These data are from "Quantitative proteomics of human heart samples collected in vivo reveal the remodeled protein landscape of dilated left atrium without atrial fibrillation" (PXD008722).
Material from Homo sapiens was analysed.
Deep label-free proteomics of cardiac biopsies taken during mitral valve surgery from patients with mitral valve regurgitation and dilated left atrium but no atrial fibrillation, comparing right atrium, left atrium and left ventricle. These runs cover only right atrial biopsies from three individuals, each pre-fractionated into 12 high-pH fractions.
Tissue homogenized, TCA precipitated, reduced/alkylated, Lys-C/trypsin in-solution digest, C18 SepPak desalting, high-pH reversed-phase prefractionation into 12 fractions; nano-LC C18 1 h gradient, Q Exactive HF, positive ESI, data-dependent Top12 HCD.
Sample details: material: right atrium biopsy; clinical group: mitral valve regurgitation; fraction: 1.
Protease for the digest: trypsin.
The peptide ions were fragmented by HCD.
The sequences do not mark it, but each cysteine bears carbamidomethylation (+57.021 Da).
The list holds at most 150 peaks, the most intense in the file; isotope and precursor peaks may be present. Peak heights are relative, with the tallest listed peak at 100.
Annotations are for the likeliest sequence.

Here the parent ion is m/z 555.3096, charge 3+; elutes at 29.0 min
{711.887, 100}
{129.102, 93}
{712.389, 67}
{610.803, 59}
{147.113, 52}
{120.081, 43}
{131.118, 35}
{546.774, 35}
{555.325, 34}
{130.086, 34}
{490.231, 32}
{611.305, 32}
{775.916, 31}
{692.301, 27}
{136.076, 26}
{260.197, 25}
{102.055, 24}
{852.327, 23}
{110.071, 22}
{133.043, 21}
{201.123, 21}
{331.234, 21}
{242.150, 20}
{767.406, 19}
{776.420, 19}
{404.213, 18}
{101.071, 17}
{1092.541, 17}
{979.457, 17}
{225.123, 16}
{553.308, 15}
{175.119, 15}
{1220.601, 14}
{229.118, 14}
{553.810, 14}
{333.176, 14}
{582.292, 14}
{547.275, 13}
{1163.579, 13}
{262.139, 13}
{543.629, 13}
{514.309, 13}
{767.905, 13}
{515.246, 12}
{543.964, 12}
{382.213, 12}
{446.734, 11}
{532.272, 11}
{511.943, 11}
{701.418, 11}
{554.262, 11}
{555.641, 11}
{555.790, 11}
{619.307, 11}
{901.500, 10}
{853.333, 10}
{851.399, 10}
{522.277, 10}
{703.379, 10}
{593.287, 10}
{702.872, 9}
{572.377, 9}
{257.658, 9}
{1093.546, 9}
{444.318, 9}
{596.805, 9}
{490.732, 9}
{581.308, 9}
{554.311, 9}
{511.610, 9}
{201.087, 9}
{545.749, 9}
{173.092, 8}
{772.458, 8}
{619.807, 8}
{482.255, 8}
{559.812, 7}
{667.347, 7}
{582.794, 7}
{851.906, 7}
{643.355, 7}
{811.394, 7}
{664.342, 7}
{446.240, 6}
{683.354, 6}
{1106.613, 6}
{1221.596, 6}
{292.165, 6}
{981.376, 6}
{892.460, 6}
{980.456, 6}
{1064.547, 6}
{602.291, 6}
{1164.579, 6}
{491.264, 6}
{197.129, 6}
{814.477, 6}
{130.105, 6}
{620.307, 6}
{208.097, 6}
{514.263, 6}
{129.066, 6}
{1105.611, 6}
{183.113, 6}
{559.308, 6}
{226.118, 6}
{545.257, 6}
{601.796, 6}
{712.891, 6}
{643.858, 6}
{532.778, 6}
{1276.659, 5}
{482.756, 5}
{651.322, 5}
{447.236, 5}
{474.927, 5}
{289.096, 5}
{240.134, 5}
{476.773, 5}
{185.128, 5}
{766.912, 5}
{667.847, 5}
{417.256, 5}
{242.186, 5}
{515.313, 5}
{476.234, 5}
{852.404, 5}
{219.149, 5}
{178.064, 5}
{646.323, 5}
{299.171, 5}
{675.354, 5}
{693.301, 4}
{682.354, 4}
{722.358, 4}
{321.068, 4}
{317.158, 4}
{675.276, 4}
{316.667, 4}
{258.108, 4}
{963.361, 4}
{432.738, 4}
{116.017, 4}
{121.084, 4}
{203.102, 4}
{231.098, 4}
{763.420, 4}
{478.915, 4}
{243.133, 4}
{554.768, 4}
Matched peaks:
101.071 → immonium Q
102.055 → immonium E
110.071 → immonium H
129.102 → y1-H2O+
130.086 → y1-NH3+
130.105 → y1-H2O+ iso1
147.113 → y1+
173.092 → internal EA-CO
185.128 → internal LA
201.087 → internal EA
201.123 → internal LD-CO
225.123 → b2-NH3+
229.118 → internal LD
242.150 → b2+
242.186 → y2-H2O+
258.108 → internal EQ
260.197 → y2+
331.234 → y3+
382.213 → b6++
444.318 → y4+
446.734 → b7++
447.236 → b7++ iso1
474.927 → y12+++
482.255 → b8++
482.756 → b8++ iso1
514.263 → internal RLDE
522.277 → internal HRLD
546.774 → b9++
547.275 → b9++ iso1
572.377 → y5+
601.796 → b10-H2O++
602.291 → b10-NH3++
610.803 → b10++
611.305 → b10++ iso1
643.355 → y11++
643.858 → y11++ iso1
667.347 → b11++
667.847 → b11++ iso1
701.418 → y6+
703.379 → y12-NH3++
711.887 → y12++
712.389 → y12++ iso1
712.891 → y12++ iso2
763.420 → b6+
766.912 → y13-H2O++
767.406 → y13-NH3++
767.905 → y13-NH3++ iso1
772.458 → y7+
775.916 → y13++
776.420 → y13++ iso1
892.460 → b7+
901.500 → y8+
1064.547 → a9+
1092.541 → b9+
1093.546 → b9+ iso1
1220.601 → b10+
1221.596 → b10+ iso1
Candidate: LQHRLDEAEQLALK
Match confidence: uncertain
Not ruled out: LQHRLDEAEQIALK, uncertain
Mass alone cannot separate the I and L versions.
Precursor neutral mass: 1662.907 Da